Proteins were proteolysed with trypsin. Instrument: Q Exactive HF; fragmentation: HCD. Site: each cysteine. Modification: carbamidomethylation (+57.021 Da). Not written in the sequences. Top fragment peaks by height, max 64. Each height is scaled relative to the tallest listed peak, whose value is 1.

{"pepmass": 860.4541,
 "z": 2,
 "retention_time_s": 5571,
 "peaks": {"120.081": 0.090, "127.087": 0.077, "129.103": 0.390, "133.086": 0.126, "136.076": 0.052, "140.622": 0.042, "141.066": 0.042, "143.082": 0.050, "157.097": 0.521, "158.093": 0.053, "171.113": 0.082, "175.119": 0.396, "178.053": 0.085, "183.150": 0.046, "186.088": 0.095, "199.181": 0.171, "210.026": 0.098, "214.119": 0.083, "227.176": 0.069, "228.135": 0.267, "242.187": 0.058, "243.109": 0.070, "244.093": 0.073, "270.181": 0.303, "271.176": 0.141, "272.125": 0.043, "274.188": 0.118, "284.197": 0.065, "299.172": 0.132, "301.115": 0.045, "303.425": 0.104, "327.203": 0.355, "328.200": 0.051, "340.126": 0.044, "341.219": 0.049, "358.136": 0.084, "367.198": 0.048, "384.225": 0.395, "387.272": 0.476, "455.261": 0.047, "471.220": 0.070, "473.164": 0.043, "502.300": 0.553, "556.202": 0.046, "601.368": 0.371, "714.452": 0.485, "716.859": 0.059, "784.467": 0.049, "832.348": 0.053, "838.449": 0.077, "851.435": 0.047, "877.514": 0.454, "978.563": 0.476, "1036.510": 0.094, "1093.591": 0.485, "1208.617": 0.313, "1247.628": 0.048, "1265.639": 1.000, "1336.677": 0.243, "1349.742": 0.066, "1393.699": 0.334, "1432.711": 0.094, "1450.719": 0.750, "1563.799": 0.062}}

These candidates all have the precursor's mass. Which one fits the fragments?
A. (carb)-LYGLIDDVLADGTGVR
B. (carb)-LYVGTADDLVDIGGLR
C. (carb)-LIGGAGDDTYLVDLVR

(carb)-LIGGAGDDTYLVDLVR, labeled C. The matched b and y ions number 4 for A, 4 for B and 20 for C.

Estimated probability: 90%
Fragment matches: 129.103 (a(1)); 136.076 (Y immonium); 157.097 (b(1)); 158.093 (y(1)-NH3); 171.113 (int. IG); 175.119 (y(1)); 186.088 (int. GGA); 228.135 (int. IGG); 242.187 (a(2)); 243.109 (int. GGAG); 244.093 (int. AGD); 270.181 (b(2)); 274.188 (y(2)); 299.172 (int. IGGA); 301.115 (int. GAGD); 327.203 (b(3)); 384.225 (b(4)); 387.272 (y(3)); 455.261 (b(5)); 502.300 (y(4)); 601.368 (y(5)); 714.452 (y(6)); 716.859 (y(14)-H2O(2+)); 877.514 (y(7)); 978.563 (y(8)); 1093.591 (y(9)); 1208.617 (y(10)); 1247.628 (y(11)-H2O); 1265.639 (y(11)); 1336.677 (y(12)); 1393.699 (y(13)); 1432.711 (y(14)-H2O); 1450.719 (y(14)); 1563.799 (y(15))